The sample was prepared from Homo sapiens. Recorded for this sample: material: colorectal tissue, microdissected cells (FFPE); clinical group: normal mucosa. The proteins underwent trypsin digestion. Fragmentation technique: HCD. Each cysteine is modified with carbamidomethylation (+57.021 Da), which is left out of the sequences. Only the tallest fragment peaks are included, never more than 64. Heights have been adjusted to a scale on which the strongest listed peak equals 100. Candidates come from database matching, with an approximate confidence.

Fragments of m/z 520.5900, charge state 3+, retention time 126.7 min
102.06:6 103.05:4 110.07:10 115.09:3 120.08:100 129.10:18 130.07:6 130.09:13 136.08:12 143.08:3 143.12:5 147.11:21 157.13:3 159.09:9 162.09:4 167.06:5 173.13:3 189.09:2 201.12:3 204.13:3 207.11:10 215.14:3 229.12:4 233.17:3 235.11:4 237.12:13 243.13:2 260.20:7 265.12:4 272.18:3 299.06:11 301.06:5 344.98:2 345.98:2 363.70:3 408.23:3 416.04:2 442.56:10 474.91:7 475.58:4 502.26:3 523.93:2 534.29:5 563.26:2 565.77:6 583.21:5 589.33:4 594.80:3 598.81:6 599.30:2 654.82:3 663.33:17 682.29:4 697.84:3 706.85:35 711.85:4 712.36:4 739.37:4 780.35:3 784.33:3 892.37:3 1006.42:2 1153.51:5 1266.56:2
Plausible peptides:
1. FSEEQRFNN[Deamidated]FLK - weak, 50%
2. FSEEQRFN[Deamidated]NFLK - very weak, 25%
3. FSEEQ[Deamidated]RFNNFLK - very weak, 20%
The doubt is over which residue is modified.
From protein: X-ray repair cross-complementing protein 5 (XRCC5, P13010)
Precursor neutral mass: 1558.748 Da
Marked peaks (best match): [(147.11, "y1"), (260.20, "y2"), (204.13, "y3^2"), (534.29, "y8^2"), (598.81, "y9^2"), (663.33, "y10^2"), (442.56, "y10^3"), (706.85, "y11^2"), (235.11, "b2"), (1153.51, "b9"), (129.10, "y1-18"), (130.09, "y1-17"), (654.82, "y10-17^2"), (697.84, "y11-18^2"), (207.11, "a2"), (102.06, "E immonium"), (120.08, "F immonium")]